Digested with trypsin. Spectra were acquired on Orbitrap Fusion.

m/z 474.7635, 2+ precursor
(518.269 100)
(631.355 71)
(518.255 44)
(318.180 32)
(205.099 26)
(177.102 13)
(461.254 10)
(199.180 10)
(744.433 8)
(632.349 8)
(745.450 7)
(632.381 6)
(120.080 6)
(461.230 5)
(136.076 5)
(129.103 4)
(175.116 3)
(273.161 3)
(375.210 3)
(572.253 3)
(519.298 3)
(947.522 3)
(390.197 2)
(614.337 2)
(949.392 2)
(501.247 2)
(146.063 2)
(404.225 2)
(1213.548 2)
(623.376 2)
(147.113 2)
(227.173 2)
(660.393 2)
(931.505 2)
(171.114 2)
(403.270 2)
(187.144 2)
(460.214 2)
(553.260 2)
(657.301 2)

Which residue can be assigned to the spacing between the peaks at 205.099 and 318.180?
The gap equals 113.081 and corresponds to leucine or isoleucine (L/I), which has a residue mass of 113.084.

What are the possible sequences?
GFLIGGTAGR
Estimated confidence: 99%
Close rivals: -

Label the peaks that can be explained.
y1 at 175.116; y4 at 404.225; y5 at 461.254; y6 at 518.269; y7 at 631.355; y8 at 744.433; b2 at 205.099; b3 at 318.180; y6-NH3 at 501.247; y7-NH3 at 614.337; a2 at 177.102; int. IG at 171.114; int. LI-CO at 199.180; int. LI at 227.173; imm(F) at 120.080